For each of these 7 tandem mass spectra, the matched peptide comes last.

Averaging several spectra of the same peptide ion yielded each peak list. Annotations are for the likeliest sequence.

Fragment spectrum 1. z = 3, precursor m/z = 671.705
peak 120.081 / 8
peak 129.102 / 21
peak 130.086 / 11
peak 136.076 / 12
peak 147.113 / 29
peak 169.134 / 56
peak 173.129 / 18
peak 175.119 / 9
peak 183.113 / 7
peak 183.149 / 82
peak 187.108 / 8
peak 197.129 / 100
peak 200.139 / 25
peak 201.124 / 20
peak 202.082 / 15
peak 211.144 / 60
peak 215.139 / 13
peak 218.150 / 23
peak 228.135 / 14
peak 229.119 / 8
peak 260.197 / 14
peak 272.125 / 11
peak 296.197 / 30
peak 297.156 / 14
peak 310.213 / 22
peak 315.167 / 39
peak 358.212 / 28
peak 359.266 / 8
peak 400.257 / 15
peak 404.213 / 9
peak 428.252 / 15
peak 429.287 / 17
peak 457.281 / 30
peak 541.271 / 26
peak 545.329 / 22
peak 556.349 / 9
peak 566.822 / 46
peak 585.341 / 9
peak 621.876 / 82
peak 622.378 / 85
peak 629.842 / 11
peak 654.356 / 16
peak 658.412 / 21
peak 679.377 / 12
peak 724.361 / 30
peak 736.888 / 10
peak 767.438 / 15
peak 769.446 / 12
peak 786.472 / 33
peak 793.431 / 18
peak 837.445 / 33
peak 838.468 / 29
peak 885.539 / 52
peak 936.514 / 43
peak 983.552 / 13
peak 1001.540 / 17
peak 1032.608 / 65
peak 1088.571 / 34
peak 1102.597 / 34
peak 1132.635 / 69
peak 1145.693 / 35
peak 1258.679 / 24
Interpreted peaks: 147.113 is y1 +K | 218.150 is y2 +A | 404.213 is y4 +AD | 541.271 is y5 +H | 654.356 is y6 +I | 767.438 is y7 +L | 838.468 is y8 +A | 1001.540 is y9 +Y | 1088.571 is y10 +S | 1258.679 is y12 +GL | 629.842 is y12++ | 679.377 is y13++ +V | 736.888 is y14++ +D | 793.431 is y15++ +L | 201.124 is b2 +IS | 315.167 is b3 +N | 428.252 is b4 +I | 129.102 is y1-H2O | 130.086 is y1-NH3 | 200.139 is y2-H2O | 183.113 is b2-H2O | 297.156 is b3-H2O | 173.129 is a2 | 400.257 is a4 | 272.125 is int. DVG | 136.076 is imm(Y)
Call: ISNILDVGLSYALIHADAK [secure]
Chemical formula: C91H149N23O28
Monoisotopic mass: 2012.0942 Da
Intensity explained: 28%
Bond coverage: 15 of 18

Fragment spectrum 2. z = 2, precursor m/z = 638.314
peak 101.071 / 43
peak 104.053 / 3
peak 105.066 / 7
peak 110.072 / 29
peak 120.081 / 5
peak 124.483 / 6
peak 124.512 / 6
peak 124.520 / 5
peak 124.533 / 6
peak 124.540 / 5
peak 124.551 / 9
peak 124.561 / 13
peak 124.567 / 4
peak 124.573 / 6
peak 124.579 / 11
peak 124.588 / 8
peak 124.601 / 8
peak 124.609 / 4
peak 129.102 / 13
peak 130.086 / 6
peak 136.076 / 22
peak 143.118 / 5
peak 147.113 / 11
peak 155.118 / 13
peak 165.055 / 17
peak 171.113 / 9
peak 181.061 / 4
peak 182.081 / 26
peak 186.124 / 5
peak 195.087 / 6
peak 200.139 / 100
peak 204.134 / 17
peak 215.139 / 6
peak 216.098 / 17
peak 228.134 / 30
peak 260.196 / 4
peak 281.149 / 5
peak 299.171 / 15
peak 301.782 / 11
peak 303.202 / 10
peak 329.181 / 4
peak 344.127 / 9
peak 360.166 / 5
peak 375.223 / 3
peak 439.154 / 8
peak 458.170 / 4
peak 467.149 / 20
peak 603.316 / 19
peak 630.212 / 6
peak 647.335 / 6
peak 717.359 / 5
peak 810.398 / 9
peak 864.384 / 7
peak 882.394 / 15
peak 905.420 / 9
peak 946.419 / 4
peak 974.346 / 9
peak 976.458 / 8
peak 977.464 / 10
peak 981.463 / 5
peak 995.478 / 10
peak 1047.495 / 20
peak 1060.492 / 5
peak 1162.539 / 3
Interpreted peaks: 182.081 is y1 +Y | 281.149 is y2 +V | 1162.539 is y11 | 171.113 is b2 +IG | 882.394 is b9 | 995.478 is b10 +L | 864.384 is b9-H2O | 977.464 is b10-H2O | 143.118 is a2 | 110.072 is imm(H) | 136.076 is imm(Y)
Call: IGDSDIHGSLVY [probable]
Chemical formula: C56H86N14O20
Monoisotopic mass: 1274.6143 Da
Intensity explained: 19%
Bond coverage: 5 of 11
Source protein: AsmA family protein YhjG (yhjG, P37645)
Position in protein: 332-343

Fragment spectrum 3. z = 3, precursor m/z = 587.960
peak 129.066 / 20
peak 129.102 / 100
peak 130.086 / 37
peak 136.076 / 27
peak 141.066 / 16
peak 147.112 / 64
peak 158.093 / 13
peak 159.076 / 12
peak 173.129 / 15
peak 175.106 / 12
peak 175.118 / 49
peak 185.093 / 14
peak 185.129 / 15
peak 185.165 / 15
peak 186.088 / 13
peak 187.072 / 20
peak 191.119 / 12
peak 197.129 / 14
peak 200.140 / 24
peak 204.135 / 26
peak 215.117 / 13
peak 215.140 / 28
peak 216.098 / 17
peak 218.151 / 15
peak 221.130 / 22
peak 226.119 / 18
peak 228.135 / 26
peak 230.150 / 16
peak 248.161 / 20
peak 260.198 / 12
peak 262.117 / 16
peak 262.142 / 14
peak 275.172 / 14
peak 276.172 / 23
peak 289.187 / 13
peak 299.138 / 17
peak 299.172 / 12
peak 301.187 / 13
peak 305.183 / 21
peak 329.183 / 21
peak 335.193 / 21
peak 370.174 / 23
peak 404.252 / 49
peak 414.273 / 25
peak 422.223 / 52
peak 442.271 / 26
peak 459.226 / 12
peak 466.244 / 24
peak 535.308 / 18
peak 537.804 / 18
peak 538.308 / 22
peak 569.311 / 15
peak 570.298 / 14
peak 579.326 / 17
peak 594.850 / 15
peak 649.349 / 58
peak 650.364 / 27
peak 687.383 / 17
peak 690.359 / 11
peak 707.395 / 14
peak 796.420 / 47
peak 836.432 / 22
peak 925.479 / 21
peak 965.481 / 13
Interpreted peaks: 147.112 is y1 +K | 248.161 is y2 +T | 335.193 is y3 +S | 422.223 is y4 +S | 535.308 is y5 +L | 200.140 is b2 +KA | 466.244 is b4 +HE | 579.326 is b5 +I | 650.364 is b6 +A | 707.395 is b7 +G | 836.432 is b8 +E | 965.481 is b9 +E | 129.102 is y1-H2O | 130.086 is y1-NH3 | 230.150 is y2-H2O | 690.359 is b7-NH3
Call: KAHEIAGEEFN[+0.9840]LSSTK [secure]
Chemical formula: C76H120N20O28
Monoisotopic mass: 1760.8581 Da
Intensity explained: 33%
Bond coverage: 12 of 15
Source protein: DNA polymerase I (polA, P00582)
Position in protein: 569-584

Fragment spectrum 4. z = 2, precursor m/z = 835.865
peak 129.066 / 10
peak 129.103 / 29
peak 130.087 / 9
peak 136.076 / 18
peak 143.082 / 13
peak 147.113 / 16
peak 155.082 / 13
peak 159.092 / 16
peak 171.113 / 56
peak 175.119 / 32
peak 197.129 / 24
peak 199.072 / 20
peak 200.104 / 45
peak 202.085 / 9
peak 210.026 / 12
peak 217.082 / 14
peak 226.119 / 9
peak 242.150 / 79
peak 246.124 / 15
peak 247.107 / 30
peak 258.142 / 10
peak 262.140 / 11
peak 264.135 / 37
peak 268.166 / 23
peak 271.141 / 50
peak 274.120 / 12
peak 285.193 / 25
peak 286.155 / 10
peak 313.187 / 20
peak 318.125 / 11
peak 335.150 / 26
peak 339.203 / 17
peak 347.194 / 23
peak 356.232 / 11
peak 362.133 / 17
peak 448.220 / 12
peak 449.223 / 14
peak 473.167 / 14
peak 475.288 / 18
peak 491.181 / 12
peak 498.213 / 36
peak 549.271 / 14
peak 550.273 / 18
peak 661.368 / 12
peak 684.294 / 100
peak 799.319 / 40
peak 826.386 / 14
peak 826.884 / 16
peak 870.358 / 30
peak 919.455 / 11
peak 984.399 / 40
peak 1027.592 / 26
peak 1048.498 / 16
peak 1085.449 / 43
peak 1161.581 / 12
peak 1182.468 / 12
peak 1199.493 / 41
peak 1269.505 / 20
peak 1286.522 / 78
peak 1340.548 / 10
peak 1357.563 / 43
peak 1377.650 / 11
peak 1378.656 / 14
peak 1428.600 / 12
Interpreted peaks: 175.119 is y1 +R | 335.150 is y2 +C[+57.0215] | 498.213 is y3 +Y | 684.294 is y4 +W | 799.319 is y5 +D | 870.358 is y6 +A | 984.399 is y7 +N | 1085.449 is y8 +T | 171.113 is b2 +IG | 242.150 is b3 +A | 313.187 is b4 +A | 318.125 is y2-NH3 | 1182.468 is y9-H2O | 1269.505 is y10-H2O | 285.193 is a4 | 129.066 is int. GA | 143.082 is int. AA | 199.072 is int. N[+0.9840]T-H2O | 200.104 is int. GAA | 217.082 is int. N[+0.9840]T | 271.141 is int. GAAA | 136.076 is imm(Y) | 159.092 is imm(W)
Call: IGAAASN[+0.9840]TNADWYC[+57.0215]R [secure]
Chemical formula: C70H103N21O25S
Monoisotopic mass: 1669.7155 Da
Intensity explained: 50%
Bond coverage: 11 of 14
Source protein: CDP-diacylglycerol--serine O-phosphatidyltransferase PssA (pssA, P23830)
Position in protein: 97-111

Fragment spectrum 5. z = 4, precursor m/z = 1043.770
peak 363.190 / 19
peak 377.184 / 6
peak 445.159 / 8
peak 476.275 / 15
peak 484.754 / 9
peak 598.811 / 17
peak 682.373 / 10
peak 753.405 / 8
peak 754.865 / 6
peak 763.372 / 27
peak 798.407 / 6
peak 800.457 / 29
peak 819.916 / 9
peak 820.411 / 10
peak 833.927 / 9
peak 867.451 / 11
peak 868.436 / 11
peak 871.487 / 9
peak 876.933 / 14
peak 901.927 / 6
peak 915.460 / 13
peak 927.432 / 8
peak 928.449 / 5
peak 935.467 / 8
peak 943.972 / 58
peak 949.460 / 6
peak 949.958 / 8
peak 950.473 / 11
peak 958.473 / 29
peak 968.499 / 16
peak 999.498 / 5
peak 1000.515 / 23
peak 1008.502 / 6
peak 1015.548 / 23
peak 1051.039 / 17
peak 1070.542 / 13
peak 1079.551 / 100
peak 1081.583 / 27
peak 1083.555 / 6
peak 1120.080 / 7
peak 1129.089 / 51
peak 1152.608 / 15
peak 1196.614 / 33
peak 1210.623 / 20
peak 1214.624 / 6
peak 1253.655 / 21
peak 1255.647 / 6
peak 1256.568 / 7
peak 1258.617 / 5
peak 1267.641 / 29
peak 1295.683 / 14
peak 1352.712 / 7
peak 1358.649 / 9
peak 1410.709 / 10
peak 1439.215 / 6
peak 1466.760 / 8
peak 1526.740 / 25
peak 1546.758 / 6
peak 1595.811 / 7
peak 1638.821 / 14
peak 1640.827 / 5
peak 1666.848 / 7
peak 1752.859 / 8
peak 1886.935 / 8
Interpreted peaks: 363.190 is y3 +SEK | 476.275 is y4 +L | 800.457 is y7 +PQV | 871.487 is y8 +A | 1015.548 is y10 +GS | 1152.608 is y11 +H | 1253.655 is y12 +T | 1352.712 is y13 +V | 1466.760 is y14 +N | 1595.811 is y15 +E | 798.407 is y15++ | 1666.848 is y16 +A | 833.927 is y16++ | 915.460 is y17++ +Y | 1886.935 is y18 +G | 943.972 is y18++ | 1000.515 is y19++ +I | 1051.039 is y20++ +T | 1079.551 is y21++ +G | 1129.089 is y22++ +V | 1210.623 is y23++ +Y | 1267.641 is y24++ +N | 1439.215 is y27++ +DDI | 682.373 is b5 | 753.405 is b6 +A | 867.451 is b7 +N | 968.499 is b8 +T | 484.754 is b8++ | 1081.583 is b9 +L | 1196.614 is b10 +D | 598.811 is b10++ | 1295.683 is b11 +V | 1410.709 is b12 +D | 763.372 is b13++ +D | 1638.821 is b14 +I | 819.916 is b14++ | 1752.859 is b15 +N | 876.933 is b15++ | 958.473 is b16++ +Y | 935.467 is y18-NH3++ | 1070.542 is y21-H2O++ | 1120.080 is y22-H2O++ | 754.865 is b13-NH3++ | 949.460 is b16-H2O++ | 949.958 is b16-NH3++ | 999.498 is b17-NH3++ | 377.184 is int. NYV | 445.159 is int. DVDD | 820.411 is b14++ isotope | 950.473 is b16-NH3++ isotope
Call: IRPWEANTLDVDDINYVGTIGYAENVTHGSAPQVLSEK [secure]
Chemical formula: C184H283N49O62
Monoisotopic mass: 4171.0498 Da
Intensity explained: 88%
Bond coverage: 28 of 37

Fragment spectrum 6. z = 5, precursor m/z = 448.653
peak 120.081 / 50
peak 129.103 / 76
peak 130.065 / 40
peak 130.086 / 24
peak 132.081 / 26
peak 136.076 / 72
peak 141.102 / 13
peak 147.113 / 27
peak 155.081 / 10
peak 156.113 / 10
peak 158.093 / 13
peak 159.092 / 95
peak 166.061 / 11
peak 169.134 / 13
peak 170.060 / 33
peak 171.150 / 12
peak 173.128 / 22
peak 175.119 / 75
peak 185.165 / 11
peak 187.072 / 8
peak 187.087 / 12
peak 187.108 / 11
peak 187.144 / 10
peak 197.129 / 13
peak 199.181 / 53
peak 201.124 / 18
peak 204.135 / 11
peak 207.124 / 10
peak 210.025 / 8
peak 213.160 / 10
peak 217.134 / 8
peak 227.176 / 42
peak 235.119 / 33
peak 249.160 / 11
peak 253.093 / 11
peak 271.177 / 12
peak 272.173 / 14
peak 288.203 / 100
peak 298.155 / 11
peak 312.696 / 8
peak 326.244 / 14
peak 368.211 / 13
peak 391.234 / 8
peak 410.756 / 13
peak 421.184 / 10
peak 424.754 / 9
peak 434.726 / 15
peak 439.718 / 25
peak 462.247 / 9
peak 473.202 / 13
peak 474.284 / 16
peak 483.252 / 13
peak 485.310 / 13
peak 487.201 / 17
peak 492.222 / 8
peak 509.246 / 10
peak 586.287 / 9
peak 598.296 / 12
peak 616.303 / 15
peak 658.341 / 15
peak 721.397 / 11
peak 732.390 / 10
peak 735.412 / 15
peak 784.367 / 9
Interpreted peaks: 175.119 is y1 +R | 288.203 is y2 +L | 474.284 is y3 +W | 434.726 is y7++ | 483.252 is y8++ +P | 227.176 is b2 +IL | 735.412 is b6 | 368.211 is b6++ | 424.754 is b7++ +I | 158.093 is y1-NH3 | 271.177 is y2-NH3 | 169.134 is b3-H2O++ | 199.181 is a2 | 421.184 is int. PHGE | 492.222 is int. PHGEA | 509.246 is int. KDHQ | 159.092 is imm(W)
Call: ILKDHQIVVDIPHGEAWLR [probable]
Chemical formula: C103H163N29O27
Monoisotopic mass: 2238.2273 Da
Intensity explained: 38%
Bond coverage: 8 of 18
Source protein: NAD(P)H-flavin reductase (fre, P0AEN1)
Position in protein: 81-99

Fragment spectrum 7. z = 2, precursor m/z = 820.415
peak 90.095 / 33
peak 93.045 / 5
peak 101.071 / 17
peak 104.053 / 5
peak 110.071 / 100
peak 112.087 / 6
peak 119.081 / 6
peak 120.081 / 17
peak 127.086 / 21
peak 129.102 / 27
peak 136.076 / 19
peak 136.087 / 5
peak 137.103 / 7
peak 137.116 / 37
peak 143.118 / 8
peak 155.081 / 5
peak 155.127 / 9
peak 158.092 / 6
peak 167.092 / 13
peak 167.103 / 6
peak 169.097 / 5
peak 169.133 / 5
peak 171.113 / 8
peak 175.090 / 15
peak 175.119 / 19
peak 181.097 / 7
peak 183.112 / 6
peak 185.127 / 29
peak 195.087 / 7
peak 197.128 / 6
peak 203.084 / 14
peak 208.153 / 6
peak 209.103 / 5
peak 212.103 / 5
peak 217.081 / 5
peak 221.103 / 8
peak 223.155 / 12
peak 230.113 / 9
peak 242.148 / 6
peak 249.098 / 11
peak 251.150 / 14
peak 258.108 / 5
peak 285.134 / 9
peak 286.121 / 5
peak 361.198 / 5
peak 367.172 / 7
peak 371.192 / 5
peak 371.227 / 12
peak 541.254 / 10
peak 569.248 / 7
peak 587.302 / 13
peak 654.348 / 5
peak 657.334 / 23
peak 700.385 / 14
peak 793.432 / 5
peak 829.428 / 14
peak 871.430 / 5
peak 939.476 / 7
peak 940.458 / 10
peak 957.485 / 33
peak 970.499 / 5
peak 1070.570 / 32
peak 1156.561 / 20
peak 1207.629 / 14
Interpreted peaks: 175.119 is y1 +R | 657.334 is y5 | 871.430 is y7 +VD | 970.499 is y8 +V | 1156.561 is y10 +GE | 158.092 is y1-NH3 | 183.112 is b2-NH3 | 110.071 is imm(H) | 112.087 is imm(R-NH3) | 120.081 is imm(F) | 136.076 is imm(Y)
Call: KAFHGEVVDYATFR [probable]
Chemical formula: C76H110N20O21
Monoisotopic mass: 1638.8154 Da
Intensity explained: 28%
Bond coverage: 5 of 13
Source protein: Uncharacterized protein YeaO (yeaO, P76243)
Position in protein: 52-65

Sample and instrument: The origin of the sample is Escherichia coli. Method used for fragmentation: HCD.